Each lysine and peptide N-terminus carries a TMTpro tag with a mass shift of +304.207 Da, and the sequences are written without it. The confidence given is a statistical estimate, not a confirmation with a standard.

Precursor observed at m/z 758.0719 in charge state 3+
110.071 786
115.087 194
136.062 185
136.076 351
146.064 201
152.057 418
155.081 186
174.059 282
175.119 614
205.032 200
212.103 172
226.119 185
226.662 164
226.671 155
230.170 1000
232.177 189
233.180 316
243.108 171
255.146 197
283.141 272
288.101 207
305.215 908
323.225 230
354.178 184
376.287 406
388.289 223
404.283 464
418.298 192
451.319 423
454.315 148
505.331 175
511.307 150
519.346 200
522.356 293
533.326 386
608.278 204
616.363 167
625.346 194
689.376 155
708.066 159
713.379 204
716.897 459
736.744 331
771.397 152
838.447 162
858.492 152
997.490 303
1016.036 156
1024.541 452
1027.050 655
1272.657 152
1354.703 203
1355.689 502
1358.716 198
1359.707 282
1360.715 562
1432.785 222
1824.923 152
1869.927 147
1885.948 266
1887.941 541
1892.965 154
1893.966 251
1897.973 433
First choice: VEM[Oxidation]LETERGQQEAK
Chance of being right: 90%
Formula: C83[13C]14H164N22[15N]4O33S; Calculated mass: 2271.2026 Da; Matched intensity: 21%; Protein: Nuclear mitotic apparatus protein 1 (NUMA1, Q14980); Residues: 436-449; Protein's organism: Homo sapiens; Stretches of unproven order: M3-T6, E7-E12
Ions assigned:
110.071 786 "?"
115.087 194 "?"
136.062 185 "?"
136.076 351 "?"
146.064 201 "?"
152.057 418 "?"
155.081 186 "?"
174.059 282 "?"
175.119 614 "?"
205.032 200 "?"
212.103 172 "?"
226.119 185 "?"
226.662 164 "?"
226.671 155 "?"
230.170 1000 "?"
232.177 189 "?"
233.180 316 "?"
243.108 171 "?"
255.146 197 "?"
283.141 272 "?"
288.101 207 "?"
305.215 908 "whole tag"
323.225 230 "?"
354.178 184 "?"
376.287 406 "a1"
388.289 223 "?"
404.283 464 "b1"
418.298 192 "?"
451.319 423 "y1"
454.315 148 "?"
505.331 175 "a2"
511.307 150 "?"
519.346 200 "?"
522.356 293 "y2"
533.326 386 "b2"
608.278 204 "?"
616.363 167 "b3-64"
625.346 194 "y8^2"
689.376 155 "?"
708.066 159 "?"
713.379 204 "?"
716.897 459 "?"
736.744 331 "precursor-64^3"
771.397 152 "?"
838.447 162 "?"
858.492 152 "b5-64"
997.490 303 "?"
1016.036 156 "?"
1024.541 452 "?"
1027.050 655 "?"
1272.657 152 "?"
1354.703 203 "?"
1355.689 502 "?"
1358.716 198 "?"
1359.707 282 "?"
1360.715 562 "?"
1432.785 222 "?"
1824.923 152 "?"
1869.927 147 "?"
1885.948 266 "?"
1887.941 541 "?"
1892.965 154 "?"
1893.966 251 "?"
1897.973 433 "?"

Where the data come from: Organism(s): Homo sapiens. The sample: strain: LNCaP; material: nuclear lysate. Proteins were proteolysed with trypsin. Tandem mass spectra were obtained on Orbitrap Exploris 480 by means of HCD fragmentation.